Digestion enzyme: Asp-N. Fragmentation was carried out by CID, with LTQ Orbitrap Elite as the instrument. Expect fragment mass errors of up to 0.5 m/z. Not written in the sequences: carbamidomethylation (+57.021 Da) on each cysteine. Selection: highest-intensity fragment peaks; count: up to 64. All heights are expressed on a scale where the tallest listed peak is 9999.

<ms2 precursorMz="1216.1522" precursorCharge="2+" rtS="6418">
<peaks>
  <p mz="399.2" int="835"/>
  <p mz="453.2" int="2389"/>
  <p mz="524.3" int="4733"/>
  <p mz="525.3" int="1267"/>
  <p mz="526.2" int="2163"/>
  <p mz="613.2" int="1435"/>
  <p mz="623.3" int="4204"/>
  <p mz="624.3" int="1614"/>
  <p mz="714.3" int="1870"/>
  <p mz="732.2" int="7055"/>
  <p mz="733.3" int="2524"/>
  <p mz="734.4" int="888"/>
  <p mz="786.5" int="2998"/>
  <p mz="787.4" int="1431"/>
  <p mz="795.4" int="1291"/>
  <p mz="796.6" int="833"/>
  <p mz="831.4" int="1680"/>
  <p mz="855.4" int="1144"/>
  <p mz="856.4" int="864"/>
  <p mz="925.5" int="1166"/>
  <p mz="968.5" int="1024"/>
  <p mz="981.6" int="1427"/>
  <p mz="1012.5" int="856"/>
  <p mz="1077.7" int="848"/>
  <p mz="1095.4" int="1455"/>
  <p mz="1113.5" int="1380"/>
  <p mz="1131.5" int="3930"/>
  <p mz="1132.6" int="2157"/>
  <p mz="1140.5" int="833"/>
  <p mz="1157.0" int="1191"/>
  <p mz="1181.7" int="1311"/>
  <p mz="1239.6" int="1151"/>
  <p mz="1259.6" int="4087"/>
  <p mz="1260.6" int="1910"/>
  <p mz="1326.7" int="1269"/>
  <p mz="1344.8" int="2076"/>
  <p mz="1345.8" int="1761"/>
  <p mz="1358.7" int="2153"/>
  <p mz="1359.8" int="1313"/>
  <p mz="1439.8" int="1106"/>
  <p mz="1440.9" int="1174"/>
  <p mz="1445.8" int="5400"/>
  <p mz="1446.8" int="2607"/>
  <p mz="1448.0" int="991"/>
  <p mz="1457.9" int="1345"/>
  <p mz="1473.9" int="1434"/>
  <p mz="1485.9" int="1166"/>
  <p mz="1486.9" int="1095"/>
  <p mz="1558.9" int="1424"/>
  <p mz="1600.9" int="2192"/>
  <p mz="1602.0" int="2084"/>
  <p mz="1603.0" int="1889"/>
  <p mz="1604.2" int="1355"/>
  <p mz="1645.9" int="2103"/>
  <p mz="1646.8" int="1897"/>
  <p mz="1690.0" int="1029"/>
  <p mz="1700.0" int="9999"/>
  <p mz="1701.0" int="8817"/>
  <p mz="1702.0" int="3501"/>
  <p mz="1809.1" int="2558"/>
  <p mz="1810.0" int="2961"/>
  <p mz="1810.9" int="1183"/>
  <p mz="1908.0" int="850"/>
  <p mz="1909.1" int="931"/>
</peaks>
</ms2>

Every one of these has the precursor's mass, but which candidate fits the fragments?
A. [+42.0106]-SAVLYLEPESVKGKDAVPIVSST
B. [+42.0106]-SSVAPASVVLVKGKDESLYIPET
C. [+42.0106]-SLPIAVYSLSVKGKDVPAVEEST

C ([+42.0106]-SLPIAVYSLSVKGKDVPAVEEST). Matched ions (b and y): 4 for A, 3 for B and 20 for C.

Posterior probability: 99%
Annotation: b4 453.2, b5 524.3, b5 isotope 525.3, b6 623.3, b6 isotope 624.3, y7-H2O or y14-H2O++ 714.3, y7 732.2, y7 isotope 733.3, b7 786.5, b7 isotope 787.4, y8 831.4, b8-H2O 855.4, y21++ 1095.4, y11 1131.5, y11 isotope 1132.6, y12 1259.6, y12 isotope 1260.6, y13 1358.7, y13 isotope 1359.8, y14 1445.8, y14 isotope 1446.8, a14 1457.9, b14 1485.9, b14 isotope 1486.9, y15 1558.9, b15 1600.9, b15 isotope 1602.0, y16 1645.9, y16 isotope 1646.8, b16 1700.0, b16 isotope 1701.0, y17 1809.1, y17 isotope 1810.0, y18 1908.0, y18 isotope 1909.1